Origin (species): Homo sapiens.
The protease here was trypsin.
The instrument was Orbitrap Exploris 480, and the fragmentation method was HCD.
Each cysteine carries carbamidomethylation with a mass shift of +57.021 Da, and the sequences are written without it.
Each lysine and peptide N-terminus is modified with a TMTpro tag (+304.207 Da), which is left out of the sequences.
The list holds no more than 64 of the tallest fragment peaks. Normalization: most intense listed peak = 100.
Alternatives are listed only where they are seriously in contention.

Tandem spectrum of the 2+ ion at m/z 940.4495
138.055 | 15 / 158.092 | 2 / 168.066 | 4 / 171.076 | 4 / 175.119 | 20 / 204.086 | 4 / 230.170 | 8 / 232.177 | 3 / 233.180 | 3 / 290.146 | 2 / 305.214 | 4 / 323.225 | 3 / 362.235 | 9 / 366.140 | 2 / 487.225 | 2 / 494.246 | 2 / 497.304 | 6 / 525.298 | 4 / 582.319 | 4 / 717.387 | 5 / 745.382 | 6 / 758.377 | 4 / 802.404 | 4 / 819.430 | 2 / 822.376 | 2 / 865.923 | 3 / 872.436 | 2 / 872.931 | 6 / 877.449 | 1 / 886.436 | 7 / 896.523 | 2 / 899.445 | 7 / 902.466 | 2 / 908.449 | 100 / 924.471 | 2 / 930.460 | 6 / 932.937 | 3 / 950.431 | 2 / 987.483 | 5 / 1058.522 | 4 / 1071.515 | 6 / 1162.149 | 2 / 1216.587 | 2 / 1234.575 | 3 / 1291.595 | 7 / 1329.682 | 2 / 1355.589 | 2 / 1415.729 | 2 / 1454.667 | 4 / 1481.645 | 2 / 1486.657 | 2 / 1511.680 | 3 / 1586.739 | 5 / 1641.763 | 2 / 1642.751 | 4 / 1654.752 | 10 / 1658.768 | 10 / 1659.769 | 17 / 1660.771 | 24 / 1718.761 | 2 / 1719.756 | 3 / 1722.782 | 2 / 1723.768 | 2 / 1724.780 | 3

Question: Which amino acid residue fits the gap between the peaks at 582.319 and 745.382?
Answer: The separation is 163.063, consistent with tyrosine (Y) at residue mass 163.063.

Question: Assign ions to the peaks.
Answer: 175.119 [y1 +R], 290.146 [y2 +D], 822.376 [y7], 950.431 [y9 +GA], 1355.589 [y13], 362.235 [b1 +G], 525.298 [b2 +Y], 582.319 [b3 +G], 745.382 [b4 +Y], 802.404 [b5 +G], 930.460 [b6 +Q], 987.483 [b7 +G], 1058.522 [b8 +A], 1216.587 [b10 +GT], 1329.682 [b11 +L], 158.092 [y1-NH3], 487.225 [y4-CH4SO], 758.377 [y7-CH4SO], 886.436 [y9-CH4SO], 1071.515 [y11-CH4SO], 1234.575 [y12-CH4SO], 1291.595 [y13-CH4SO], 1454.667 [y14-CH4SO], 497.304 [a2], 717.387 [a4], 902.466 [a6], 908.449 [precursor-CH4SO²⁺], 305.214 [tag ion]

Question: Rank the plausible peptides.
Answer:
  GYGYGQGAGTLNM(ox)DR	secure, 99%

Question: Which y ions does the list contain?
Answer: y1, y2, y7, y9 and y13.

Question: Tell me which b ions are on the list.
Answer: b1, b2, b3, b4, b5, b6, b7, b8, b10 and b11.

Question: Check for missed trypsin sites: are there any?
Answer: Missed cleavages: none.